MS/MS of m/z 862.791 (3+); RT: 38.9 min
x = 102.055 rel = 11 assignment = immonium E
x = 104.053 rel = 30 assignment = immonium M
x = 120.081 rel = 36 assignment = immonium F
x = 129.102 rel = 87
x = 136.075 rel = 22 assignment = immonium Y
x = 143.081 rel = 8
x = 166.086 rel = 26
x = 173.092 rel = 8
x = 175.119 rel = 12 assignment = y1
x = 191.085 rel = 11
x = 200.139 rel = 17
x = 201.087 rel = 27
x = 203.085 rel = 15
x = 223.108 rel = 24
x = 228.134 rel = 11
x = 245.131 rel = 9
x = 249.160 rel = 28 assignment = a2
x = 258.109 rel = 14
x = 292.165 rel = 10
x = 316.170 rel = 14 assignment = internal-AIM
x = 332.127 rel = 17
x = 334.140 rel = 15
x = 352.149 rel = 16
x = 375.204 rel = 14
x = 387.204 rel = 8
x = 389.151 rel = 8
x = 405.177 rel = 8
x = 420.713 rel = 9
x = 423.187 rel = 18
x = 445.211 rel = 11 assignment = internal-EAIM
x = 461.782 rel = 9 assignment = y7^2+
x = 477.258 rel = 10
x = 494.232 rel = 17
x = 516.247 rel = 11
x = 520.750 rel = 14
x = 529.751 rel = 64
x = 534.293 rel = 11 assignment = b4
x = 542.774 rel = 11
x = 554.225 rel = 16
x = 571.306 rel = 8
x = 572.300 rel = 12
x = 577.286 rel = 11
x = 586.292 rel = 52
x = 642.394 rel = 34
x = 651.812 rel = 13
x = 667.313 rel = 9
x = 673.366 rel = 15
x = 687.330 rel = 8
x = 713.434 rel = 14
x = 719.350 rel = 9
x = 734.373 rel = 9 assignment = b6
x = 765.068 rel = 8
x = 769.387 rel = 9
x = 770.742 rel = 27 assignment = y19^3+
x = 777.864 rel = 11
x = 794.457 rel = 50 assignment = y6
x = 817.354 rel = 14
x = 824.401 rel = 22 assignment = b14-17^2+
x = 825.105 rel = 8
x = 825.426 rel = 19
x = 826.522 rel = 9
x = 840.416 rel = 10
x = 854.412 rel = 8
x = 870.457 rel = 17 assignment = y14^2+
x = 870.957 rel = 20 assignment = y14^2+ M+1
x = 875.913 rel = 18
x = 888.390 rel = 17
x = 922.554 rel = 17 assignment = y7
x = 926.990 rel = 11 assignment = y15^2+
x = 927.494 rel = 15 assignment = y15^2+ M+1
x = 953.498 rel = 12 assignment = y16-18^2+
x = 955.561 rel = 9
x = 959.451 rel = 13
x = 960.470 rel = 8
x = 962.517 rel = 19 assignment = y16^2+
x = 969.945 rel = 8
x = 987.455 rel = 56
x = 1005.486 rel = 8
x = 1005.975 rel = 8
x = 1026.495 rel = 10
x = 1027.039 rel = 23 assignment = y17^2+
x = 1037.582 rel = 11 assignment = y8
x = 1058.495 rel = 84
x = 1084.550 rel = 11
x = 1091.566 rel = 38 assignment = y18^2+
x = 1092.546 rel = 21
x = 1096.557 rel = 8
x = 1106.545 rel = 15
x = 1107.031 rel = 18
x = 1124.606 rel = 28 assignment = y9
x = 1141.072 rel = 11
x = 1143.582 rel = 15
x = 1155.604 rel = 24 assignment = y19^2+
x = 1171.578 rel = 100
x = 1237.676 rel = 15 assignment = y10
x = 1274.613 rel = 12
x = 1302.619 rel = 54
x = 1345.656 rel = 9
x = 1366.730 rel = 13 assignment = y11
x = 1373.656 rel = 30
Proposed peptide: LYKEEAIMELELSDKPFVLYR (prob. 0.99)
Modifications: none | Calculated mass: 2585.3451 Da | Matched intensity: 29% | Bond coverage: 13 of 20 | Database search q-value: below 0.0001 | Protein's organism: Akkermansia muciniphila | Neutral mass: 2585.351 Da | Residues the ladder does not order: L1-Y2, M8-L10, P16-Y20
Probably mixed in: SMPSREEAVALMAEGF (2+, m/z 862.91): y1 166.086, y2 223.108, y3 352.149, y4 423.187, y5 554.225, y6 667.313, b7 817.354, b8 888.390, b9 987.455, b10 1058.495, b11 1171.578, b12 1302.619, b13 1373.656

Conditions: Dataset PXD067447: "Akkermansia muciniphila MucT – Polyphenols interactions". The sample was obtained from Akkermansia muciniphila ATCC BAA-835. Enzyme: trypsin. Acquisition: HCD on Orbitrap Exploris 480.